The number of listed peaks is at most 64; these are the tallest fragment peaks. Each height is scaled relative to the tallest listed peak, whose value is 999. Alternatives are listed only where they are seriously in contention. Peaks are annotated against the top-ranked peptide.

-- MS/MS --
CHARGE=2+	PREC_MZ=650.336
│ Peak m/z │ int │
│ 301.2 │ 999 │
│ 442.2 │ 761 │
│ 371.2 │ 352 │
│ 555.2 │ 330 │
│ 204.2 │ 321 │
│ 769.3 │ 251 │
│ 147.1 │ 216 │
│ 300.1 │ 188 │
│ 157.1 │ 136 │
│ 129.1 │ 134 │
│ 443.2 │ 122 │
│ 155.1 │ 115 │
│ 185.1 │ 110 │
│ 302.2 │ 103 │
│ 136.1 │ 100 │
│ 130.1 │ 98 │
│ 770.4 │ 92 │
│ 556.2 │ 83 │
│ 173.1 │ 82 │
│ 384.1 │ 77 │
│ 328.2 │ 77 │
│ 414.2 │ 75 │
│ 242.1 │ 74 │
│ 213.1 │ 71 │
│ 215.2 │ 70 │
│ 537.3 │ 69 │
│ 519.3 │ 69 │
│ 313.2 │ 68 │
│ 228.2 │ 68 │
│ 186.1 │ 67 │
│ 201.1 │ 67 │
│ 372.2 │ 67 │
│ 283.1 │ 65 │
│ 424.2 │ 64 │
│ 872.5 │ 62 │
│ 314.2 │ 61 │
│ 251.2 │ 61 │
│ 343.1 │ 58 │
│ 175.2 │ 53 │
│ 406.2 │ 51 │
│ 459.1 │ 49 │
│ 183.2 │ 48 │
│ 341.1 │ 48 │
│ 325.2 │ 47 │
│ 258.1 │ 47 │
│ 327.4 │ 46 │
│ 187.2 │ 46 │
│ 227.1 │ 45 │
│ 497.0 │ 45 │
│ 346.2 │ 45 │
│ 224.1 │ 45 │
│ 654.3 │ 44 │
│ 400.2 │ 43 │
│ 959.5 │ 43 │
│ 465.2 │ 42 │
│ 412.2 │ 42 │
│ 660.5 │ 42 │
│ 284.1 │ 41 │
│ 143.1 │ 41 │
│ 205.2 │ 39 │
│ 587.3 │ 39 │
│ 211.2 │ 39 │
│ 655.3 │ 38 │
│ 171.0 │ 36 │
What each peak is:
* 147.1 = y1+
* 204.2 = y2+
* 371.2 = y3+
* 442.2 = y4+
* 555.2 = y5+
* 770.4 = y8+
* 129.1 = y1-H2O+
* 424.2 = y4-H2O+
* 537.3 = y5-H2O+
* 372.2 = y3+ isotope
* 443.2 = y4+ isotope
* 556.2 = y5+ isotope
Candidates, best first: {"FLVGLTGGIAS(ph)GK": "60%", "KVRAISWT(ph)MK": "10%", "FLVGLT(ph)GGIASGK": "10%", "another sequence or form": "20%"}

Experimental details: Sample species: Mus musculus. Acquisition instrument: Orbitrap Fusion Lumos. Fragment tolerance: 0.5 m/z.